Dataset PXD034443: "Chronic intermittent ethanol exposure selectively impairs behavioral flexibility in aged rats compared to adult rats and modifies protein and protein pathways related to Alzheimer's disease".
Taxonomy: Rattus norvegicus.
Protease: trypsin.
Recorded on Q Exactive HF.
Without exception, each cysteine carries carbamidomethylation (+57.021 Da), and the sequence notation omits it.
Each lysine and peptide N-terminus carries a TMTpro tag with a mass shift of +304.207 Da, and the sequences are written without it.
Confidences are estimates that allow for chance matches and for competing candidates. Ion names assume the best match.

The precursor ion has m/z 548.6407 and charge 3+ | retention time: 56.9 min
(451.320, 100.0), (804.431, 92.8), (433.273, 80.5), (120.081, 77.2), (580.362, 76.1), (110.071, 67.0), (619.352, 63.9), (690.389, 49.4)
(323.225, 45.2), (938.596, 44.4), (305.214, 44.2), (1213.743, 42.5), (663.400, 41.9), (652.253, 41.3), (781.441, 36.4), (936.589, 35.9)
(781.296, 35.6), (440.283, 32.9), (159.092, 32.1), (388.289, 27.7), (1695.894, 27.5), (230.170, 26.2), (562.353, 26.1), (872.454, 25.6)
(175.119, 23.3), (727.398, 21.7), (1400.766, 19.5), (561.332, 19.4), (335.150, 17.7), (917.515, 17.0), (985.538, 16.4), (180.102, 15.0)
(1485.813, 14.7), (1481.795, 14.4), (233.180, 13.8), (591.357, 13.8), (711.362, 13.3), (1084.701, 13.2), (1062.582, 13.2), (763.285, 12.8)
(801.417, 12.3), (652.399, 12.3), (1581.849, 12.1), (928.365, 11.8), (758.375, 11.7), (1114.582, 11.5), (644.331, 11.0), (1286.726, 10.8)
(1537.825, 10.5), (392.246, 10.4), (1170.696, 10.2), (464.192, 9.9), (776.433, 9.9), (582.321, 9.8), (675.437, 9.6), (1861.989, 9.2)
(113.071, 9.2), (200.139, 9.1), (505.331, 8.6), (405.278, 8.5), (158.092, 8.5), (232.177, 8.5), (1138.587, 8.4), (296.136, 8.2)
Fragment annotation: {"y1 +K": 451.320, "y2 +E": 580.362, "y3 +M[Oxidation]": 727.398, "b1 +Q": 433.273, "b2 +W": 619.352, "b3 +A": 690.389, "b4 +N": 804.431, "b5 +L": 917.515, "y2-H2O": 562.353, "y3-CH4SO": 663.400, "a1": 405.278, "a2": 591.357, "a4": 776.433, "imm W": 159.092, "tag ion": 305.214}
Sequence: QWANLM[Oxidation]EK
Confidence in the match: 99%
Alternative assignments: nothing close
Modifications: oxidation on M6 | Monoisotopic mass: 1642.8998 Da | Error: +0.3 ppm | Backbone bonds with an ion: 7 of 7 | Precursor neutral mass: 1642.900 Da | Stretches of unproven order: none